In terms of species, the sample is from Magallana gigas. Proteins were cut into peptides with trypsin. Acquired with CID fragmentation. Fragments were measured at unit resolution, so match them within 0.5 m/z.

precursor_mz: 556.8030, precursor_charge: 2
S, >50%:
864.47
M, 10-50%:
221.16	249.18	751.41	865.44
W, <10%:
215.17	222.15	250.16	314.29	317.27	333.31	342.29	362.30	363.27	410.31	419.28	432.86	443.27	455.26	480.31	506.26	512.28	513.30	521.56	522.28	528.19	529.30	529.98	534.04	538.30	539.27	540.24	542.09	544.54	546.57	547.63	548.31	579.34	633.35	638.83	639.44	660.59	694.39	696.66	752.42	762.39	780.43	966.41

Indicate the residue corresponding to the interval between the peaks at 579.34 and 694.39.
The spacing of 115.05 matches aspartate (D), whose residue mass is 115.03.

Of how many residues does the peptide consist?
It has 10 residues.

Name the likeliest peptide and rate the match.
* TFLGDVFSVK - 99%

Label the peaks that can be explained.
{"221.16": "a2+", "249.18": "b2+", "333.31": "y3+", "362.30": "b3+", "363.27": "b3+ iso1", "432.86": "y8++", "480.31": "y4+", "547.63": "precursor-H2O++", "579.34": "y5+", "633.35": "b6+", "694.39": "y6+", "751.41": "y7+", "752.42": "y7+ iso1", "780.43": "b7+", "864.47": "y8+", "865.44": "y8+ iso1"}

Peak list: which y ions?
y3, y4, y5, y6, y7 and y8.

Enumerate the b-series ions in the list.
b2, b3, b6 and b7.

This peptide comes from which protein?
Hemoglobinase (A0A8W8HZE0), residues 249 to 258; it is shared, with other genes numbering 1.